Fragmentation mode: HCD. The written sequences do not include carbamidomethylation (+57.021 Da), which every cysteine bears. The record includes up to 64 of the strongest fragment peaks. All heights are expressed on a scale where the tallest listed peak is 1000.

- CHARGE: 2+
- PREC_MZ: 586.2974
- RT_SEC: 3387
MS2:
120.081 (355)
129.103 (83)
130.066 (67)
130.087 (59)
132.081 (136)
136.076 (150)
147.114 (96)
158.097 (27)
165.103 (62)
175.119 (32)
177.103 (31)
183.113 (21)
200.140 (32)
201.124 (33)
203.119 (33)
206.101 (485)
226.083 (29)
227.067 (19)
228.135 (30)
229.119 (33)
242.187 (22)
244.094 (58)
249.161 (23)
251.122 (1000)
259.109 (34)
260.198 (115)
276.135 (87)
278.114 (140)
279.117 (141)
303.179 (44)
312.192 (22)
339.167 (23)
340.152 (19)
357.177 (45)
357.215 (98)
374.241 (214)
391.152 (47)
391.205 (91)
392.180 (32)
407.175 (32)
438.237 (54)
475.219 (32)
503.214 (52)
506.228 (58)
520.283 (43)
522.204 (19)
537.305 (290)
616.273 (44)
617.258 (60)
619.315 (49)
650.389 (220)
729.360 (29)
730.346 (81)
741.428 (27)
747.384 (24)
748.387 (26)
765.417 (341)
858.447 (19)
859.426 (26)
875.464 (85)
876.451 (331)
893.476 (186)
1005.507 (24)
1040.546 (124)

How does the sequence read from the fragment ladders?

The precursor at m/z 586.2974 with charge 2+ has a neutral mass of 1170.580 Da.

y ions: C-terminus first, starting mass water plus a proton (19.018):
y1 147.114: +128.096 = K
y2 260.198: +113.084 = L/I
y3 374.241: +114.043 = N
y4 537.305: +163.064 = Y
y5 650.389: +113.084 = L/I
y6 765.417: +115.028 = D
y7 893.476: +128.059 = Q
y8 1040.546: +147.070 = F
Taking the last y ion from MH+ leaves 131.04 = M

b series read N-terminus first; origin at a proton (1.007):
b2 279.117: +278.110 = a gap consistent with D + Y, or F + M
b3 407.175: +128.058 = Q
b4 522.204: +115.029 = D

The peptide in the match is MFQDLYNLK, at 1170.574 Da by calculation. The ladders do not distinguish L from I.

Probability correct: 0.99
What each peak is:
- 120.081: Imm-F
- 129.103: y1-H2O
- 130.087: y1-NH3
- 136.076: Imm-Y
- 147.114: y1
- 200.140: internal NL-CO
- 201.124: internal DL-CO
- 228.135: internal NL
- 229.119: internal DL
- 242.187: y2-H2O
- 244.094: internal QD
- 251.122: a2
- 260.198: y2
- 276.135: internal FQ
- 278.114: internal YN
- 279.117: b2
- 357.177: internal QDL
- 357.215: y3-NH3
- 374.241: y3
- 392.180: internal DLY
- 407.175: b3
- 438.237: y7-H2O^2
- 506.228: internal DLYN
- 520.283: y4-NH3
- 522.204: b4
- 537.305: y4
- 650.389: y5
- 748.387: y6-NH3
- 765.417: y6
- 875.464: y7-H2O
- 876.451: y7-NH3
- 893.476: y7
- 1040.546: y8